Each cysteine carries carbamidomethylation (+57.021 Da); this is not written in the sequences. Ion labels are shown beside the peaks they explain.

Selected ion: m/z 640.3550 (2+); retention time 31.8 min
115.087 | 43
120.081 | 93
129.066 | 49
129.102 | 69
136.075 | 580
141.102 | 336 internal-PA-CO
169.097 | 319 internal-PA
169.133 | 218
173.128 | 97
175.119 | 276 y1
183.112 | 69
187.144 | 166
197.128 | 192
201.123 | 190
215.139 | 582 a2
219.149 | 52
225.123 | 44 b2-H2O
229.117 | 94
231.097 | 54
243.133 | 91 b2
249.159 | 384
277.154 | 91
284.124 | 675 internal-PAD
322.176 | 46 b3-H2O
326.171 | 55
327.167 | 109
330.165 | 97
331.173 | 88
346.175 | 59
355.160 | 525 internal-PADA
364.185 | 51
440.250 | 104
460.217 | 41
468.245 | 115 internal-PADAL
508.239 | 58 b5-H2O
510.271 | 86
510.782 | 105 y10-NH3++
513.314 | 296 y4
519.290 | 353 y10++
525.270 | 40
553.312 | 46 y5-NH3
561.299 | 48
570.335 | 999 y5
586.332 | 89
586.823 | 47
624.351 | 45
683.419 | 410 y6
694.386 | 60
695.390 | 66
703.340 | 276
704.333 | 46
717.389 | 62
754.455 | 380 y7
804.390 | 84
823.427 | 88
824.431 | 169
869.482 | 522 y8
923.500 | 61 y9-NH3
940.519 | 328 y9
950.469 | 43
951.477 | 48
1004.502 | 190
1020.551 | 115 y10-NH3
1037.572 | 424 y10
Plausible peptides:
1. ELPADALGPLQR (99%)
Mods: none
Elemental formula: C56H94N16O18
Explained intensity: 61%
Cleavages seen: 8 of 11
From protein: Insulin-like growth factor-binding protein complex acid labile subunit (IGFALS, P35858)
Organism: Homo sapiens

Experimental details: Sample: Homo sapiens. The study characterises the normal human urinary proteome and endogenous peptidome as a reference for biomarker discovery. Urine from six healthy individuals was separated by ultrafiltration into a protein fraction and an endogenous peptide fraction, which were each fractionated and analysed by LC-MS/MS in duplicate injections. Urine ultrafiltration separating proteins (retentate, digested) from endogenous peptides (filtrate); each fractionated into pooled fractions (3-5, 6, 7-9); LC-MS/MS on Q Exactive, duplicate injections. Recorded for this sample: material: urine; clinical group: healthy; extract: protein fraction (ultrafiltration retentate, digested); fraction: fraction 3-5; method: LC-MS/MS, Q Exactive. MS2 fragmentation method: HCD.